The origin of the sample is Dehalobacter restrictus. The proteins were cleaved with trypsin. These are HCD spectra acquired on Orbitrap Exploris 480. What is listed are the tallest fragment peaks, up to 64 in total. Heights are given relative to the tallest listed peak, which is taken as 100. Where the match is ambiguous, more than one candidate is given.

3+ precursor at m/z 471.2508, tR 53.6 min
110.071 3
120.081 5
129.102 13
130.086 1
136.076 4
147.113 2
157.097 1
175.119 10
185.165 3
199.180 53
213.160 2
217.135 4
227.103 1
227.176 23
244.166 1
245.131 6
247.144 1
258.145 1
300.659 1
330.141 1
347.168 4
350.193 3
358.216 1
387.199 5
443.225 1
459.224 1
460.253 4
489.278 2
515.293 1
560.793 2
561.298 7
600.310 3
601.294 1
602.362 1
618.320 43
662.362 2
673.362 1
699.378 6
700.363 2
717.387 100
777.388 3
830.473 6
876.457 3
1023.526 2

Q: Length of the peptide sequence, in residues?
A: The peptide is 11 residues long.

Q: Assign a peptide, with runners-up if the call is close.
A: KYPFVDFKPDR (confidence 99%)

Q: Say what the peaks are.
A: y1 at 175.119 | y3 at 387.199 | y4 at 515.293 | y5 at 662.362 | y6 at 777.388 | y7 at 876.457 | y8 at 1023.526 | y9^2+ at 560.793 | internal-PFVD at 459.224 | immonium F at 120.081 | immonium Y at 136.076

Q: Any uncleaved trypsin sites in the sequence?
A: 1 in total, after K1.

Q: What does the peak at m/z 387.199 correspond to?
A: The peak at m/z 387.199 is y3: the last 3 residues (PDR), charge 1+.

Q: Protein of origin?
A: ATP-binding cassette domain-containing protein (GQ588_08185, A0A857DH07), residues 303 to 313.